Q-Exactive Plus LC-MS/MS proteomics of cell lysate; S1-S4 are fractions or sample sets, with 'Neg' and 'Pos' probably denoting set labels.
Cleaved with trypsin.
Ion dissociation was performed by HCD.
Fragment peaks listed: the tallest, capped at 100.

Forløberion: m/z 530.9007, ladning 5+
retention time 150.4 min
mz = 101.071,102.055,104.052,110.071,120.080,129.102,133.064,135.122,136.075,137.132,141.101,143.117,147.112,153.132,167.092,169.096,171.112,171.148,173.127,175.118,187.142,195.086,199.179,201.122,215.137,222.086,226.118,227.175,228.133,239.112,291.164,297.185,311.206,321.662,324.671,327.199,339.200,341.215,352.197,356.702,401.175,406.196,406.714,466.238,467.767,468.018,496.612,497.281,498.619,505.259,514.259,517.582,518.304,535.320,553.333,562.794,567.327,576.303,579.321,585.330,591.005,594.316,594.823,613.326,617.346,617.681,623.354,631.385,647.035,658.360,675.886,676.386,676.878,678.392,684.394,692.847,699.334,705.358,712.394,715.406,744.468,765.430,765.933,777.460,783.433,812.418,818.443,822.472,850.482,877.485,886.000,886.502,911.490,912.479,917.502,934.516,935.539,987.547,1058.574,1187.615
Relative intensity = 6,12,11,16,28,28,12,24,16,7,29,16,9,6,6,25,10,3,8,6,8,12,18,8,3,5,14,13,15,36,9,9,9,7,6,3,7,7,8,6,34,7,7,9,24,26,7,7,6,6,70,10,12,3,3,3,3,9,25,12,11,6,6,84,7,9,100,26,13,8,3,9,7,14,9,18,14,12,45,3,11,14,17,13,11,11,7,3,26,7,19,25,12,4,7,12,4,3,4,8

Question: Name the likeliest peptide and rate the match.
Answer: REDLVVAPAGITLKEANEILQRSK
ID confidence: 99%

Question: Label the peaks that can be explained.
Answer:
m/z 147.11: y1
m/z 518.30: y4
m/z 631.39: y5
m/z 744.47: y6
m/z 987.55: y8
m/z 1187.62: y10
m/z 594.32: y10++
m/z 658.36: y11++
m/z 765.43: y13++
m/z 850.48: y15++
m/z 567.33: y15+++
m/z 886.00: y16++
m/z 591.01: y16+++
m/z 934.52: y17++
m/z 623.35: y17+++
m/z 647.04: y18+++
m/z 401.18: b3
m/z 514.26: b4
m/z 613.33: b5
m/z 712.39: b6
m/z 356.70: b6++
m/z 783.43: b7
m/z 129.10: y1-H2O
m/z 877.49: y16-NH3++
m/z 1058.57: b20-NH3++
m/z 585.33: a5
m/z 226.12: internal PAG
m/z 339.20: internal VAPA
m/z 553.33: internal PAGITL
m/z 101.07: Imm-Q
m/z 102.06: Imm-E
m/z 594.82: y10++ M+1
m/z 765.93: y13++ M+1
m/z 886.50: y16++ M+1

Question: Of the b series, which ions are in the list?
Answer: b3, b4, b5, b6 and b7.